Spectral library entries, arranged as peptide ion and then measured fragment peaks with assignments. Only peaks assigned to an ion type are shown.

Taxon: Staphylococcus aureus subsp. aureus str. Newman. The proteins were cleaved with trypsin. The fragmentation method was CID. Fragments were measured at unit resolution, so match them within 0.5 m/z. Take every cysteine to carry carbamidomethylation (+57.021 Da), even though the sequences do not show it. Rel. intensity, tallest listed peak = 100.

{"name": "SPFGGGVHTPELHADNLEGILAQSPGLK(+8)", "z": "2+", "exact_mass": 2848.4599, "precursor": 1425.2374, "mass_to_charge": [509.48, 708.61, 739.36, 821.55, 840.49, 841.31, 991.77, 992.76, 1120.80, 1124.94, 1161.64, 1179.73, 1233.73, 1260.14, 1333.68, 1347.95, 1387.76, 1502.88, 1533.92, 1671.03, 1672.07, 1729.78, 1784.03, 1785.01, 1840.84], "height": [11, 16, 9, 26, 52, 16, 26, 13, 20, 14, 20, 8, 37, 100, 67, 59, 12, 24, 26, 12, 9, 17, 26, 11, 11], "assignment": ["y5", "y7", "b8", "y8", "b9", "b9 iso1", "y10", "y10 iso1", "y11", "y21++", "b12-H2O", "b12", "y12", "y25++", "y26++", "y13", "b14", "b15", "y15", "y16", "y16 iso1", "b17", "y17", "y17 iso1", "b18-H2O"]}
Assignment confidence: 0.99

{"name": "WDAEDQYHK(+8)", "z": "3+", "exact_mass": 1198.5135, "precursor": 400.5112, "mass_to_charge": [155.09, 292.06, 302.11, 349.59, 394.61, 414.13, 449.71, 455.27, 507.22, 583.40], "height": [3, 19, 4, 24, 10, 8, 43, 7, 100, 4], "assignment": ["y1", "y2 or y4++", "b2", "y5++", "prec-H2O+++", "y6++", "y7++", "y3", "y8++", "y4"]}
Assignment confidence: 0.99